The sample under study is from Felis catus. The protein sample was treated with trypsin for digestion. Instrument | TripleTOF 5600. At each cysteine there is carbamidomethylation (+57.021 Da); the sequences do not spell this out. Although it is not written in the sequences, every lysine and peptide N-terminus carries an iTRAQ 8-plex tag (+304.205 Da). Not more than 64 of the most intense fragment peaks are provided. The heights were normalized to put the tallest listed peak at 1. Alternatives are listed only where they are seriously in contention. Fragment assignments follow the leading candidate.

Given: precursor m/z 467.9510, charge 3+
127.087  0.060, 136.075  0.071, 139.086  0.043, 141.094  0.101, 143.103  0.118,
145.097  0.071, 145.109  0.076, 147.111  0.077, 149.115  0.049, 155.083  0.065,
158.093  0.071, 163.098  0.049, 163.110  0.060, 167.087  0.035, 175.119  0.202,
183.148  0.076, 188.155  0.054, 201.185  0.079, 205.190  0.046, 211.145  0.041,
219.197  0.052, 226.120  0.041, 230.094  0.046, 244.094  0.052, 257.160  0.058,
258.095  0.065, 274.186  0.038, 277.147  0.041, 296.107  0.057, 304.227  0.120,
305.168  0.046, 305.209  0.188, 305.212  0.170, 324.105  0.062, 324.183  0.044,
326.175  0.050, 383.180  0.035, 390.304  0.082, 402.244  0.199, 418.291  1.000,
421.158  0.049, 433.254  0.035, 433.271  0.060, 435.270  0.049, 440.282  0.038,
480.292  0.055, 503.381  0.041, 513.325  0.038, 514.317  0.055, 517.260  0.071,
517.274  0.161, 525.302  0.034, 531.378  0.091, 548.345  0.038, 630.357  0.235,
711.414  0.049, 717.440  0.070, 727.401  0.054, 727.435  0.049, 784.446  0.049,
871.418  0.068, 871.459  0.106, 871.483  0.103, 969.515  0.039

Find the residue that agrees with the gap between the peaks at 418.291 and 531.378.
Difference 113.087, in line with leucine or isoleucine (L/I) (residue mass 113.084).

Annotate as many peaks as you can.
418.291  b1
630.357  y5
175.119  y1
402.244  y3
305.212  intact tag
517.274  y4
871.459  y8
531.378  b2
390.304  a1
183.148  internal PL-CO
158.093  y1-NH3
257.160  y2-NH3
727.401  y6
244.094  internal DQ
784.446  y7
503.381  a2
211.145  internal PL
274.186  y2

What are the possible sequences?
LLSGPLDQVR
P(correct): 99%

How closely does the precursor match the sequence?
Referenced to the computed m/z of 467.9504, the error is +1.2 ppm.